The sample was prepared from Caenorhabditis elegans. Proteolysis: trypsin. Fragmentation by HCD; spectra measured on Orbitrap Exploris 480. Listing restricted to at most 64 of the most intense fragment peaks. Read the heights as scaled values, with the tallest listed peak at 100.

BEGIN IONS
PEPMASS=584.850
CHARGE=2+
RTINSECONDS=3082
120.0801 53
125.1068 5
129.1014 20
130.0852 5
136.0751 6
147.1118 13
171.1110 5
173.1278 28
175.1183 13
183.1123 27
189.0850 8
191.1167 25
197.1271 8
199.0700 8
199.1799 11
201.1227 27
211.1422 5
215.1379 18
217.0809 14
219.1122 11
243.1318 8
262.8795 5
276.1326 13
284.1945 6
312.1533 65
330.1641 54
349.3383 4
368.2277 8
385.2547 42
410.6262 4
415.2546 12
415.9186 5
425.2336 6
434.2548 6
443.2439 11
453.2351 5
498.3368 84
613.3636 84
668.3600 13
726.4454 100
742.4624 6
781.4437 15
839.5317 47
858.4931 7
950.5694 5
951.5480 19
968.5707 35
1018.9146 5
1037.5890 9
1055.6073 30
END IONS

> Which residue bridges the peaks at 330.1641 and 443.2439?
Observed 113.0798, residue mass 113.0841, matched to leucine or isoleucine (L/I).

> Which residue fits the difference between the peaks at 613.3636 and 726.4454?
Gap 113.0818: leucine or isoleucine (L/I), residue mass 113.0841.

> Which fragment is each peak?
175.1183	y1 +R
385.2547	y3 +PI
498.3368	y4 +I
613.3636	y5 +D
726.4454	y6 +I
839.5317	y7 +I
968.5707	y8 +E
1055.6073	y9 +S
201.1227	b2 +LS
330.1641	b3 +E
443.2439	b4 +I
368.2277	y3-NH3
950.5694	y8-H2O
951.5480	y8-NH3
1037.5890	y9-H2O
183.1123	b2-H2O
312.1533	b3-H2O
425.2336	b4-H2O
173.1278	a2
415.2546	a4
189.0850	int. SE-CO
199.0700	int. SE-H2O
211.1422	int. IP
215.1379	int. EI-CO
217.0809	int. SE
243.1318	int. EI

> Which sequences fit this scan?
1. LSEIIDIPIR (confident, 99%)

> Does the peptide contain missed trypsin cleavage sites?
No missed cleavages.

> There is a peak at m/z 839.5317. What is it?
At m/z 839.5317: y7, corresponding to the last 7 residues (IIDIPIR), charge 1+.

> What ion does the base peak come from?
The signal at m/z 726.4454 is annotated y6: the last 6 residues (IDIPIR), charge 1+.

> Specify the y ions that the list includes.
y1, y3, y4, y5, y6, y7, y8 and y9.